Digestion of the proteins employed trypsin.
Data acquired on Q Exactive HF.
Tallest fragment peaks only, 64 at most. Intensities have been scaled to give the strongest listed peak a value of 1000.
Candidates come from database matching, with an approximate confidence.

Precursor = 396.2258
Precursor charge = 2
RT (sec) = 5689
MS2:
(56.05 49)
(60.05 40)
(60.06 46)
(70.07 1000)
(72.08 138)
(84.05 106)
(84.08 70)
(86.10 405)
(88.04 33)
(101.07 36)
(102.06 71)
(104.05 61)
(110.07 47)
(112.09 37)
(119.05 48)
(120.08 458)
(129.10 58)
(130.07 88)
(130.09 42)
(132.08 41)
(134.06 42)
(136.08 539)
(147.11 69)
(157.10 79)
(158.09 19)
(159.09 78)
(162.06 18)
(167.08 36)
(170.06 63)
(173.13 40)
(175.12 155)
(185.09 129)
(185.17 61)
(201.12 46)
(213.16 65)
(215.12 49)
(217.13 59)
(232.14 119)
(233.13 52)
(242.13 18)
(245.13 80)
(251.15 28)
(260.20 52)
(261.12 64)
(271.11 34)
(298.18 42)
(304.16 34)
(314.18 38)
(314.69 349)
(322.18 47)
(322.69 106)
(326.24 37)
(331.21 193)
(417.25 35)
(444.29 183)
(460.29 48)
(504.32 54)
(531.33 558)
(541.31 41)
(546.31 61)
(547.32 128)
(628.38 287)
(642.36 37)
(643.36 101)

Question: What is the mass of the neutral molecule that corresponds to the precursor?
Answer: Neutral mass: 790.437 Da; formula: (m/z − 1.00728) × 2.

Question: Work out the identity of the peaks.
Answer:
y1	175.12
y2	232.14
y3	331.21
y4	444.29
y5	531.33
b2	261.12
y1-NH3	158.09
y2-NH3	215.12
y3-NH3	314.18
immonium S	60.05
immonium V	72.08
immonium L/I	86.10
immonium M	104.05
immonium R-NH3	112.09

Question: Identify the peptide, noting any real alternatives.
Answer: M[Oxidation]LSLVGR
Conf.: 99%

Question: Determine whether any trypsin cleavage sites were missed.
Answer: Zero missed sites.

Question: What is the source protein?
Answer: ATP synthase F(1) complex catalytic subunit beta, mitochondrial (Atp5f1b, P56480), residues 1 to 7.

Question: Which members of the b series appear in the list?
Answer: b2.

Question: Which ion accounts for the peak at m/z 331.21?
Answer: m/z 331.21 is labelled y3, which refers to the last 3 residues (VGR), charge 1+.